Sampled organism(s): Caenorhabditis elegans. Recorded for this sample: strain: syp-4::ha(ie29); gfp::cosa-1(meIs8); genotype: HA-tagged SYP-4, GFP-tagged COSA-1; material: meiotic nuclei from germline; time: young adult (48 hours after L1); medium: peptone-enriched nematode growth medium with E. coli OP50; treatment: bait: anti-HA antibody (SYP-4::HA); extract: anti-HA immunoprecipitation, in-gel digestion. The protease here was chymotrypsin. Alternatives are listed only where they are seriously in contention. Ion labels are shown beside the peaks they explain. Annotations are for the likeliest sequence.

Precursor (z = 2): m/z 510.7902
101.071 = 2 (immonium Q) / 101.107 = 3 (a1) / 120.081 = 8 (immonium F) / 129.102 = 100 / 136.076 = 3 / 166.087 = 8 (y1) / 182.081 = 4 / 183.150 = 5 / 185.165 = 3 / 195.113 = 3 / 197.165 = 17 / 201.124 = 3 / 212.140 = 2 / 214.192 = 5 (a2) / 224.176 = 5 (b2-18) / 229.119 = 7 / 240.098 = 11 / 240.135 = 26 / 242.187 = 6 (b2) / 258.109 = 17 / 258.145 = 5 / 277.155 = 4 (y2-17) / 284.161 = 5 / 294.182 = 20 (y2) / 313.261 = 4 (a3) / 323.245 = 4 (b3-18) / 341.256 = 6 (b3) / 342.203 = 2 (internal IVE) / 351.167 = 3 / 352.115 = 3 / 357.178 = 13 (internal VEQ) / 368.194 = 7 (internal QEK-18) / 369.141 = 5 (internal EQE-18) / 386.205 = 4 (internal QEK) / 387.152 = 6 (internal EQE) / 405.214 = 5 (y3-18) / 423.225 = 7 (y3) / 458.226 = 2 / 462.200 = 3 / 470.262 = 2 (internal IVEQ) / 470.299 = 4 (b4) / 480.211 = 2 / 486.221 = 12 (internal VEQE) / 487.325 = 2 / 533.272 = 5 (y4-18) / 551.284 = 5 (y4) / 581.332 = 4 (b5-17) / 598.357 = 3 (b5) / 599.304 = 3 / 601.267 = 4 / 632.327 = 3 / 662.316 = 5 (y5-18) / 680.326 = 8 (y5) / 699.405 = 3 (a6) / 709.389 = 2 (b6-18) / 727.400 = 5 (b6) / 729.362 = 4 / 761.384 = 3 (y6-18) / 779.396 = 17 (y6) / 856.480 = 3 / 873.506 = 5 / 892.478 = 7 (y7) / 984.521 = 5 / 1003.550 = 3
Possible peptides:
1. KIVEQEKF	secure, 99%
PTMs: none; Elemental formula: C47H77N11O14; Calculated monoisotopic mass: 1019.5651 Da; Precursor mass error: +0.7 ppm; Cleavages seen: 7 of 7; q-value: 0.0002; From protein: Electron transfer flavoprotein subunit beta (etfb-1, Q9TXI4); Residues: 107-114; Precursor neutral mass: 1019.566 Da; Cleavage: one end was not made by the enzyme; Order taken from the database: none